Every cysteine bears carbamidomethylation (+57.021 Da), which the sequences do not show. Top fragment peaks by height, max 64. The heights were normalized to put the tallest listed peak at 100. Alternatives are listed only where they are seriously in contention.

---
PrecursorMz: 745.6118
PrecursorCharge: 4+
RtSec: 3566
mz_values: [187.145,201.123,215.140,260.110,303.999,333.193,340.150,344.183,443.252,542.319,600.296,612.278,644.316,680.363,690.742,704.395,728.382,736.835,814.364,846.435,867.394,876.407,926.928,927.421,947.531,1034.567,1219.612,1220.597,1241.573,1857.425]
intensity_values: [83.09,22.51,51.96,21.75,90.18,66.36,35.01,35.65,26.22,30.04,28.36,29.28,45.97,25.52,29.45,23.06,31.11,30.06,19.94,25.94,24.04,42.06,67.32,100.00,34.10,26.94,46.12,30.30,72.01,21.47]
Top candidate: TLEVVSPSQSVTGSAGHTPYYQSPTEEK (prob. 90%)
PTMs: none
Precursor mass error: +1.2 ppm
Bonds covered: 7 of 27
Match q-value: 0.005
Annotated peaks:
187.145  a2
1241.573  y10
926.928  y17 2+
215.140  b2
876.407  y16 2+
344.183  b3
542.319  b5
443.252  b4
867.394  y16-H2O 2+

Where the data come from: The sample is from Bos taurus. enzyme=trypsin. Acquisition details: instrument Q Exactive HF, fragmentation HCD.